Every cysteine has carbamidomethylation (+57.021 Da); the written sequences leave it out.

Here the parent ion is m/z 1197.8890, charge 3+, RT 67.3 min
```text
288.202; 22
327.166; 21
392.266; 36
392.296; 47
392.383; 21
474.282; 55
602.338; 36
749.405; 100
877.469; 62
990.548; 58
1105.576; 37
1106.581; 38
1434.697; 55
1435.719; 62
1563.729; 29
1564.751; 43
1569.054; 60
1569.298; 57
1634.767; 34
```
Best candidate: VSPAAPESQEGSSLTLNCEAESNQDLQFQWLR (0.90)
Modifications: only the fixed ones | Explained intensity: 63% | Bonds covered: 10 of 31 | Organism: Bos taurus | Order not shown by the fragments: V1-E19, S22-Q24, L31-R32
Annotated peaks:
mz,ion
749.405,y(5)
877.469,y(6)
990.548,y(7)
474.282,y(3)
1434.697,y(11)
1106.581,y(8) M+1
1105.576,y(8)
602.338,y(4)
1634.767,y(13)
1563.729,y(12)
288.202,y(2)
327.166,int SPAA

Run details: Species: Bos taurus. The study asks how infection with the parasite Theileria annulata changes the protein cargo of extracellular vesicles released by host cells. EV were isolated from a bovine lymphosarcoma cell line (BL20) and the same line infected in vitro with T. annulata (TBL20), with six biological replicates each, and compared by label-free proteomics. Sample details: strain: TBL20 (BL20 infected with Theileria annulata Hissar); material: extracellular vesicles from culture supernatant; treatment: Theileria annulata infection; time: 12 hours conditioning; medium: RPMI with 20% EV-depleted fetal calf serum; extract: ultracentrifugation EV pellet, tryptic digest. Enzyme: trypsin. Instrument of acquisition: Q Exactive.